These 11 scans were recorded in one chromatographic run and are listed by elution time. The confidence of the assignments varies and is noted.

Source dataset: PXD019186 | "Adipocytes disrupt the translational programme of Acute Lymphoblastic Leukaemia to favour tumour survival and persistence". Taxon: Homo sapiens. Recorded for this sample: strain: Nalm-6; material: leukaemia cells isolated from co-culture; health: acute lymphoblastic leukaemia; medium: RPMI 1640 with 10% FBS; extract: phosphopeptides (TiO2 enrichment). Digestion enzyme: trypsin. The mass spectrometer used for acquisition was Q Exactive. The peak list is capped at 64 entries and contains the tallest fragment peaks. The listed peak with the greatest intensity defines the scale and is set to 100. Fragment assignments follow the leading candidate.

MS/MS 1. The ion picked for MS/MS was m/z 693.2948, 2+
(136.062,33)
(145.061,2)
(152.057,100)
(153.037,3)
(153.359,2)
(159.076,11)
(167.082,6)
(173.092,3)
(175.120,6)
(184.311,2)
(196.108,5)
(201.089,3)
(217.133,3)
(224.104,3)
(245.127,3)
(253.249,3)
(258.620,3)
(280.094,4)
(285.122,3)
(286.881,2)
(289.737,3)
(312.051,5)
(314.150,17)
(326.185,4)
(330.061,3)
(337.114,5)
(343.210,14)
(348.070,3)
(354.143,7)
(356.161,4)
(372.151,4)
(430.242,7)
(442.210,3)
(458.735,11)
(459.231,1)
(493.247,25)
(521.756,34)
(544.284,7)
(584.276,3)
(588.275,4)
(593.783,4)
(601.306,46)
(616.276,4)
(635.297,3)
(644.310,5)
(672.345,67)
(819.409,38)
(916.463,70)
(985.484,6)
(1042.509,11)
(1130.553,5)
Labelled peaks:
175.120	y1
343.210	y3
430.242	y4
544.284	y5
601.306	y6
672.345	y7
819.409	y8
916.463	y9
458.735	y9++
159.076	b2
326.185	y3-NH3
584.276	y6-NH3
985.484	y10-H3PO4
493.247	y10-H3PO4++
1042.509	y11-H3PO4
521.756	y11-H3PO4++
593.783	y13-H3PO4++
285.122	b4-H2O
372.151	b5-H3PO4
616.276	b7-H3PO4
644.310	parent-H3PO4++
145.061	internal GS
217.133	internal PF-CO
245.127	internal PF
Possible sequences:
  TGSGS(ph)PFAGNSPAR (confidence 0.99)

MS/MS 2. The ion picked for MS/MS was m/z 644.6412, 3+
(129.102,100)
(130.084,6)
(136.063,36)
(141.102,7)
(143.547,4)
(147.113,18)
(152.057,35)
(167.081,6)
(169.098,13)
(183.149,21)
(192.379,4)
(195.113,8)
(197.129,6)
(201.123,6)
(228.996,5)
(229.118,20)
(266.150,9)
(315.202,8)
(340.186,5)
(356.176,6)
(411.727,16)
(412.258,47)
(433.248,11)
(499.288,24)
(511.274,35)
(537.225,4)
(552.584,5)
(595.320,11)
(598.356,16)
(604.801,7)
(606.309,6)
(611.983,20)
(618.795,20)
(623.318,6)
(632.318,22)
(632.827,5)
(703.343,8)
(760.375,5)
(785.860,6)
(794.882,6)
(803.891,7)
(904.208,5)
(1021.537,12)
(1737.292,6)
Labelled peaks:
147.113	y1
315.202	y3
412.258	y4
499.288	y5
598.356	y6
411.727	y8++
129.102	y1-H2O
201.123	y2-NH3
632.318	y13-H3PO4++
803.891	y16-H3PO4++
340.186	b3-NH3
618.795	b12-H3PO4++
760.375	b15-H3PO4++
611.983	parent-H3PO4+++
266.150	internal PPA
Possible sequences:
  KVEVDGSLS(ph)DSHVSPPAK (confidence 0.45)
  KVEVDGS(ph)LSDSHVSPPAK (confidence 0.40)

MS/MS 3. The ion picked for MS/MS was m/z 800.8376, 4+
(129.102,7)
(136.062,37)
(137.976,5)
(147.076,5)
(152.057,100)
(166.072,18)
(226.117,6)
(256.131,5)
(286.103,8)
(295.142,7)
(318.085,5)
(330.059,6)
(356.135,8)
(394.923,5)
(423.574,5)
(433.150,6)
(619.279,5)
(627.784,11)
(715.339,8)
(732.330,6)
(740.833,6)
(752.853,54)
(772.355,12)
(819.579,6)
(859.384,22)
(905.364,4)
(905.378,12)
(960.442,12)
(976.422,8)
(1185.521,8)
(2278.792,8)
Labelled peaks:
715.339	y6
772.355	y7
859.384	y8
960.442	y9
433.150	b4
627.784	y12-H3PO4++
740.833	y14-H3PO4++
286.103	b3-H2O
147.076	a2
Possible sequences:
  SSEEVDGQHPAQEEVPES(ph)PQTSGPEAENR (confidence 0.85)

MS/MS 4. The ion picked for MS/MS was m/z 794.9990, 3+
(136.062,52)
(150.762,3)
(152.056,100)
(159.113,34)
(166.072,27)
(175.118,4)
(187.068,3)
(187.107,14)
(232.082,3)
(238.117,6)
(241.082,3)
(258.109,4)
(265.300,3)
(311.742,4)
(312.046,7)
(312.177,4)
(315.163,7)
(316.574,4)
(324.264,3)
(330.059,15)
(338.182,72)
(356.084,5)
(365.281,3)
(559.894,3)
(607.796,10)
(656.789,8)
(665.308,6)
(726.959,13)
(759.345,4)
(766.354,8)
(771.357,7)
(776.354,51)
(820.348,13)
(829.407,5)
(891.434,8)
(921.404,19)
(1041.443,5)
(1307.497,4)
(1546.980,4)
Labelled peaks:
175.118	y1
338.182	y2
776.354	y6
656.789	y11++
820.348	y14++
187.107	b2
315.163	b3
607.796	y11-H3PO4++
665.308	y12-H3PO4++
771.357	y14-H3PO4++
921.404	y17-H3PO4++
159.113	a2
258.109	internal QE
Possible sequences:
  SVQEGENPDDGVRGS(ph)PPEDYR (confidence 0.90)

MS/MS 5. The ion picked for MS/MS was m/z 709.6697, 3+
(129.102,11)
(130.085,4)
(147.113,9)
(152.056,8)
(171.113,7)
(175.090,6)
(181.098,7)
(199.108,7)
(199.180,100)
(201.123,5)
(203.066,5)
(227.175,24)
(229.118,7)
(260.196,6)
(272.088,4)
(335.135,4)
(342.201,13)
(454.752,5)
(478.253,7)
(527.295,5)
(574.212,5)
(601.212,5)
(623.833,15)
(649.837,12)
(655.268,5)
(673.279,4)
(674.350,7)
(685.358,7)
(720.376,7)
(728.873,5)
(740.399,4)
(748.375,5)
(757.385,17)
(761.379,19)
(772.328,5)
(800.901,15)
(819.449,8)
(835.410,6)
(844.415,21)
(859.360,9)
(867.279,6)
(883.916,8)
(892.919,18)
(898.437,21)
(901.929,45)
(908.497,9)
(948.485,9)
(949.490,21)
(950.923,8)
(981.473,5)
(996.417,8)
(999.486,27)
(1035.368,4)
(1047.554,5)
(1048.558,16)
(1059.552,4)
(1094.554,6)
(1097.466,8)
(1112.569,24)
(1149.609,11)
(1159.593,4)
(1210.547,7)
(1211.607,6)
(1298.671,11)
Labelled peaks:
147.113	y1
260.196	y2
772.328	y7
859.360	y8
996.417	y9
1097.466	y10
1210.547	y11
950.923	y19++
227.175	b2
342.201	b3
129.102	y1-H2O
130.085	y1-NH3
674.350	y7-H3PO4
761.379	y8-H3PO4
898.437	y9-H3PO4
999.486	y10-H3PO4
1112.569	y11-H3PO4
1298.671	y13-H3PO4
649.837	y13-H3PO4++
685.358	y14-H3PO4++
728.873	y15-H3PO4++
757.385	y16-H3PO4++
800.901	y17-H3PO4++
844.415	y18-H3PO4++
901.929	y19-H3PO4++
199.180	a2
201.123	internal SL
203.066	internal DS
229.118	internal ID
Possible sequences:
  LIDSSGSASVLTHSSS(ph)GNSLK (confidence 0.35)
  LIDSSGSASVLTHSS(ph)SGNSLK (confidence 0.30)
  LIDSSGSASVLTHSSSGNS(ph)LK (confidence 0.30)

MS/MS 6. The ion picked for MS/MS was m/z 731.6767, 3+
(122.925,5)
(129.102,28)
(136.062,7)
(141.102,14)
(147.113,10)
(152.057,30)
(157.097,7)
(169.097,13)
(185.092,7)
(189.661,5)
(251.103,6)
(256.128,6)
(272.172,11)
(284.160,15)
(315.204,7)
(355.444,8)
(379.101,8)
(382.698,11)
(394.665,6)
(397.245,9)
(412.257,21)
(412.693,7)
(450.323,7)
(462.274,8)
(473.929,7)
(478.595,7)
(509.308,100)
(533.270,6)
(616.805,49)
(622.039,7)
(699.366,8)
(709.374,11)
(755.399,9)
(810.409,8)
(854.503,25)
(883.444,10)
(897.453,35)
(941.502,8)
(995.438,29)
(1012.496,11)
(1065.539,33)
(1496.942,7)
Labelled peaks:
147.113	y1
315.204	y3
412.257	y4
509.308	y5
185.092	b2
284.160	b3
397.245	b4
699.366	b7
129.102	y1-H2O
709.374	y7-H3PO4
897.453	y9-H3PO4
1065.539	y11-H3PO4
533.270	y11-H3PO4++
883.444	b9-H2O
1012.496	b10-H2O
157.097	a2
141.102	internal PA-CO
169.097	internal PA
256.128	internal PAS
Possible sequences:
  SPVLSNTTTEPASTMS(ph)PPPAK (confidence 0.95)

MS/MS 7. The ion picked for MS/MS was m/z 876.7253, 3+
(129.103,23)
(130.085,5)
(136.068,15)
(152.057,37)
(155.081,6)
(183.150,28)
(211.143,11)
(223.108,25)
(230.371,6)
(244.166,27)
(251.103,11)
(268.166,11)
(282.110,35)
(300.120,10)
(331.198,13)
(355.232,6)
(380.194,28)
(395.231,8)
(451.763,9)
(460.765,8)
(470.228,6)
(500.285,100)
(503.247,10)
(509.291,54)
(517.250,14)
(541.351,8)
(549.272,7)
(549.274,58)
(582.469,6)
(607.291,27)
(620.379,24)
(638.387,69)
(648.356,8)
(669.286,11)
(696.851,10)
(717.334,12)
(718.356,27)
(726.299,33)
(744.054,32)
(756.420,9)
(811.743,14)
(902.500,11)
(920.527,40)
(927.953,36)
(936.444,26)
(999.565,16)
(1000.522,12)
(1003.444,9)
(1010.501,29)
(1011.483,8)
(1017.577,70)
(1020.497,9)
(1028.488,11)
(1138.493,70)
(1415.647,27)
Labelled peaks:
244.166	y2
331.198	y3
638.387	y6
920.527	y9
460.765	y9++
1017.577	y10
509.291	y10++
696.851	y13++
300.120	b3
470.228	b5
129.103	y1-H2O
130.085	y1-NH3
620.379	y6-H2O
902.500	y9-H2O
451.763	y9-H2O++
999.565	y10-H2O
500.285	y10-H2O++
282.110	b3-H2O
549.272	b6-H2O
1138.493	b11-H3PO4
155.081	internal GP
183.150	internal PL-CO
211.143	internal PL
268.166	internal PLG
380.194	internal PPGQ
395.231	internal PPIS
Possible sequences:
  DSPLGPC(cam)RGES(ph)PPT(ph)PPGQPPISPK (confidence 0.85)

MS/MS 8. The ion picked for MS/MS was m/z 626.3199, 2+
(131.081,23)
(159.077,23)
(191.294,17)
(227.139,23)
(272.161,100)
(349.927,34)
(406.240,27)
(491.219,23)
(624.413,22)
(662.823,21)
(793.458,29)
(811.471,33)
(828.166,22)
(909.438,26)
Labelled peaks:
909.438	y8
159.077	b2
272.161	b3
811.471	y8-H3PO4
406.240	y8-H3PO4++
131.081	a2
Possible sequences:
  SALAPNLLTS(ph)GK (confidence 0.60)
  SALAPNLLT(ph)SGK (confidence 0.30)

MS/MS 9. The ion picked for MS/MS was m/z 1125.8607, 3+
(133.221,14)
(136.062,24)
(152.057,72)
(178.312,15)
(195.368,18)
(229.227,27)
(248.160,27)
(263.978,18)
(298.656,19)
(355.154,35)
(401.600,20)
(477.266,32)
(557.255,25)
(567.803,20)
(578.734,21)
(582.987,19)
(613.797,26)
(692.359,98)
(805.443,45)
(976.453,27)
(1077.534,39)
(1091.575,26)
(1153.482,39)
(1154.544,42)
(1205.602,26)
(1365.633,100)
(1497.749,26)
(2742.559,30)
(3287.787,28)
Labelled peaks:
248.160	y2
477.266	y4
692.359	y6
805.443	y7
1091.575	y10
1205.602	y11
1153.482	b10
1365.633	b12
Possible sequences:
  S(ph)PDKTESSLQVITVTSEQC(cam)NTNALTNTQTK (confidence 0.45)
  SPDKTESS(ph)LQVITVTSEQC(cam)NTNALTNTQTK (confidence 0.15)
  SPDKTES(ph)SLQVITVTSEQC(cam)NTNALTNTQTK (confidence 0.15)
  SPDKT(ph)ESSLQVITVTSEQC(cam)NTNALTNTQTK (confidence 0.10)

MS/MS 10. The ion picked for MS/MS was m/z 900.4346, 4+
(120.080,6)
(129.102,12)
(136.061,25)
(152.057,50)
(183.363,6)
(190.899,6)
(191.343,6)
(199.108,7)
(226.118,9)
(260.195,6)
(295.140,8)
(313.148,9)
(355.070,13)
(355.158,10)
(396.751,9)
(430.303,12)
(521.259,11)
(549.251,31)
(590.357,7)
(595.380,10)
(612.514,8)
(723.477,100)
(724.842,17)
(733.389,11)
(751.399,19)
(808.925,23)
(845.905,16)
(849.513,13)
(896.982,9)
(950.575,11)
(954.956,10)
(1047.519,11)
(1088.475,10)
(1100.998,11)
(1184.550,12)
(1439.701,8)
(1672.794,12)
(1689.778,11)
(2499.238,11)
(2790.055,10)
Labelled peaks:
260.195	y2
430.303	y4
723.477	y7
954.956	y18++
751.399	b7
845.905	b17++
129.102	y1-H2O
396.751	y8-H3PO4++
849.513	y9-H3PO4
950.575	y10-H3PO4
808.925	y16-H3PO4++
355.158	b3-H2O
733.389	b7-H2O
1672.794	b17-H2O
226.118	internal QP
549.251	internal PPPPC(cam)
Possible sequences:
  EDKPPLAPSGGTEGPEQPPPPC(cam)PSQTGS(ph)PPVGLIK (confidence 0.90)

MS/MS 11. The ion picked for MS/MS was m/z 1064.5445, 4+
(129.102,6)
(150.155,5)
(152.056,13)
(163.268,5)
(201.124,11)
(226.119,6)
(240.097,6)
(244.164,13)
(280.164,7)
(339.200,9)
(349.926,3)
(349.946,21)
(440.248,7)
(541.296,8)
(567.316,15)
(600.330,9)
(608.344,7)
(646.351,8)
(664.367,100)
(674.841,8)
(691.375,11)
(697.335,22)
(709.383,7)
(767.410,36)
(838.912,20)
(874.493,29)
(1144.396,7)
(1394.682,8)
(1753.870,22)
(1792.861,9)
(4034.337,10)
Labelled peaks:
244.164	y2
567.316	y5
664.367	y6
874.493	y8
1753.870	y16
697.335	b12++
129.102	y1-H2O
646.351	y6-H2O
838.912	b15-H2O++
201.124	a2
226.119	internal QP
339.200	internal PQL
440.248	internal TPQL
541.296	internal PTVAAT
Possible sequences:
  EVEQPRPQDSNLSLTVPAPTVAATPQLVTSSS(ph)PLPPPEPK (confidence 0.20)
  EVEQPRPQDSNLS(ph)LTVPAPTVAATPQLVTSSSPLPPPEPK (confidence 0.15)
  EVEQPRPQDSNLSLT(ph)VPAPTVAATPQLVTSSSPLPPPEPK (confidence 0.10)